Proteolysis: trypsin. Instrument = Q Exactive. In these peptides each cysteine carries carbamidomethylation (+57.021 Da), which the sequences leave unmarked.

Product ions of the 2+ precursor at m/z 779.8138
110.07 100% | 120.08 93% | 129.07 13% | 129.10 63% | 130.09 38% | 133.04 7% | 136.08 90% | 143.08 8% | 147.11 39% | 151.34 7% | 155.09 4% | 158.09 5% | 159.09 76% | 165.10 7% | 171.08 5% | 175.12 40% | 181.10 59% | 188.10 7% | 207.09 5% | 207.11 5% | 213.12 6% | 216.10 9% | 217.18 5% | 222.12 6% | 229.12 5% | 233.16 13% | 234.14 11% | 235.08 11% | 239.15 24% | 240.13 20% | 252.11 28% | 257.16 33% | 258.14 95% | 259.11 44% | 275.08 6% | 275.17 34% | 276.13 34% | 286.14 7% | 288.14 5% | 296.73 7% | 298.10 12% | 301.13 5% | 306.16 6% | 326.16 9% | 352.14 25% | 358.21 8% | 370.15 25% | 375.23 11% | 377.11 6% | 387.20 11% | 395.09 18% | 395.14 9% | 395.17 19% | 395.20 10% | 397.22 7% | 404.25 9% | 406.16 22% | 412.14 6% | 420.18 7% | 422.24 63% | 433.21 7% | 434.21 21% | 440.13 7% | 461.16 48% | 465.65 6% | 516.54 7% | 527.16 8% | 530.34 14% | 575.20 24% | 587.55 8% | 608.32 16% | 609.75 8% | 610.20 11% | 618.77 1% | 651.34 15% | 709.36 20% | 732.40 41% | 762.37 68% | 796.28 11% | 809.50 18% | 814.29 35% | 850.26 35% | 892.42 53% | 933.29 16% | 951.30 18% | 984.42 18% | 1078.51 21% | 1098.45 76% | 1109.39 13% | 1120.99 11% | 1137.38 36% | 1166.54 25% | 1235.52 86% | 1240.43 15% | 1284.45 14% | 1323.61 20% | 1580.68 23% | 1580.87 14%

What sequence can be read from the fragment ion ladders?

With a charge of 2+, the precursor at m/z 779.8138 amounts to 1557.613 Da as a neutral molecule.

y-ion ladder, read starting at the C-terminus, from H2O plus a proton (19.018):
y1 147.11: +128.09 = K
y2 275.17: +128.06 = Q
y3 422.24: +147.07 = F
y4 608.32: +186.08 = W
y5 709.36: +101.04 = T
y7 984.42: +275.06 = a mass that would fit C(+57.02) + D
y8 1098.45: +114.03 = N
y9 1235.52: +137.07 = H
Mass difference, last y ion to MH+: 323.10 = a mass that would fit C(+57.02) + Y

Take a proton (1.007) as the start and read the b series from the N-terminus:
b? 461.16: +460.15 = residues not identified by this step
b? 575.20: +114.04 = N
b? 850.26: +275.06 = a mass that would fit C(+57.02) + D
b? 951.30: +101.04 = T
b? 1137.38: +186.08 = W
b? 1284.45: +147.07 = F
From the final b ion to the whole peptide (MH+ minus water): 256.16 = a mass that would fit K + Q

These steps get as far as [323.10 Da]HN[275.06 Da]TWFQK, leaving the gaps open.

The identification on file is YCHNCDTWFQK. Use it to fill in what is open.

323.10: YC[Carbamidomethyl], 323.094 by calculation
275.06: C[Carbamidomethyl]D, 275.058 by calculation
Whole peptide: calculated 1557.613 Da, measured 1557.613.

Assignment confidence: 99%
What each peak is: immonium H (110.07), immonium F (120.08), y1-H2O (129.10), y1-NH3 (130.09), immonium C(cam) (133.04), immonium Y (136.08), y1 (147.11), immonium W (159.09), HN internal (252.11), y2-H2O (257.16), y2-NH3 (258.14), NC internal (275.08), y2 (275.17), FQ internal (276.13), TW internal (288.14), CH internal (298.10), CDT internal (377.11), CHN internal (412.14), y3 (422.24), b3 (461.16), HNCD internal (527.16), b4 (575.20), y4 (608.32), y9-NH3^2 (609.75), y5 (709.36), b6 (850.26), b7-H2O (933.29), b7 (951.30), y7 (984.42), y8 (1098.45), a8 (1109.39), b8 (1137.38), y9 (1235.52), b9 (1284.45)